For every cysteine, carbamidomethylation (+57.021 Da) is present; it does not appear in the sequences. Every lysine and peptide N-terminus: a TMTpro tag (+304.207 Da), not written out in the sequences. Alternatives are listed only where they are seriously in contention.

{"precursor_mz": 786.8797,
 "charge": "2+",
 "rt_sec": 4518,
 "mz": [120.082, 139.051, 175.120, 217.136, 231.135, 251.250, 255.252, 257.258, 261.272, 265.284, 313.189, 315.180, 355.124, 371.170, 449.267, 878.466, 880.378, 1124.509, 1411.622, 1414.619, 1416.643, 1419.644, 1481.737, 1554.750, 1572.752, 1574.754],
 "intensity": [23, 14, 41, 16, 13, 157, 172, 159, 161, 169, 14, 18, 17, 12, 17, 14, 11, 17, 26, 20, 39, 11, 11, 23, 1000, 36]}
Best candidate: GSPFGQSCCLR
Probability: 90%
Formula: C59[13C]7H106N18[15N]2O20S2
Intensity explained: 51%
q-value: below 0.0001
From protein: Bifunctional glutamate/proline--tRNA ligase (EPRS1, Q7SIA2)
Location: 329-339
Observed mass: 1571.745 Da
Order taken from the database: G1-S2, P3-F4, G5-Q6, S7-L10
Assignments:
- precursor, 1572.752
- y1, 175.120
- imm F, 120.082
- b2, 449.267
- y9, 1124.509
- b6, 878.466
- y7, 880.378

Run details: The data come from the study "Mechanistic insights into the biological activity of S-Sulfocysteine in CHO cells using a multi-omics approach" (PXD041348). Sampled organism(s): Cricetulus griseus. Conditions of this sample: run type: fraction series; strain: CHO-K1 GS; material: cells; extract: tryptic peptides, high pH reversed-phase fraction; fraction: fraction 3. Proteolysis: trypsin. Note that the instrument was timsTOF Pro.